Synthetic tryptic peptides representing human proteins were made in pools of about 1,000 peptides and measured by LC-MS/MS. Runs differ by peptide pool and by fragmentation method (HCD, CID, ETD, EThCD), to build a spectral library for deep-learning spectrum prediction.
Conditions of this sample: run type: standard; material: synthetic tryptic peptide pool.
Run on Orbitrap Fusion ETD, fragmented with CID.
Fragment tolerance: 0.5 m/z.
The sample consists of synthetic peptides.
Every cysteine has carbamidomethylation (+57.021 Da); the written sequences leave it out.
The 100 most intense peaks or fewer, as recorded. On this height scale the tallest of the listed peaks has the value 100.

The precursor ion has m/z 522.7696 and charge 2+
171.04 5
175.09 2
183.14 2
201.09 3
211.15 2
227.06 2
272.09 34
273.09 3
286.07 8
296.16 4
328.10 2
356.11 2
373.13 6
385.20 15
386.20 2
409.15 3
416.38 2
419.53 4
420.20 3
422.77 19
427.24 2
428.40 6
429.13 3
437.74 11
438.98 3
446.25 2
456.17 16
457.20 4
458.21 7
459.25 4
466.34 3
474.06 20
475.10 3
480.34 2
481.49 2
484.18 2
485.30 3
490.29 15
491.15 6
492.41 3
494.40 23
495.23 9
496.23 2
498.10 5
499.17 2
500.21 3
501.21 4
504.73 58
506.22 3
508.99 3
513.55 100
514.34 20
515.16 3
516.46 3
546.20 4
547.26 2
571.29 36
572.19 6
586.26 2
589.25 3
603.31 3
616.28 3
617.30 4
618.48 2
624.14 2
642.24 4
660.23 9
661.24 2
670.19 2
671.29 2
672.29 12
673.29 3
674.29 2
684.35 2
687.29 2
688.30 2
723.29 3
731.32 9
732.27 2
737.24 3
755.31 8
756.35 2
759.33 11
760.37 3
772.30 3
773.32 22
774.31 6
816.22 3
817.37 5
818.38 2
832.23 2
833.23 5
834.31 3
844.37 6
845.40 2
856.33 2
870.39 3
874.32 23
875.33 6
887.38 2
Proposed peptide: GIDSTN(deam)ALPR 0.98
Error: -0.1 ppm; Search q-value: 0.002; Observed mass: 1043.525 Da; Stretches of unproven order: none
Annotation:
b2: 171.04
y1: 175.09
y2: 272.09
b3: 286.07
b4: 373.13
y3: 385.20
y3 M+1: 386.20
y8(2+): 437.74
y4 or b5-18: 456.17
b5: 474.06
b5 M+1: 475.10
y9(2+): 494.40
precursor-18(2+): 513.55
y5: 571.29
b6: 589.25
b7-18: 642.24
b7: 660.23
b7 M+1: 661.24
y6: 672.29
y6 M+1: 673.29
b8-18: 755.31
y7: 759.33
y7 M+1: 760.37
b8: 773.32
b8 M+1: 774.31
y8-18: 856.33
b9: 870.39
y8: 874.32
y8 M+1: 875.33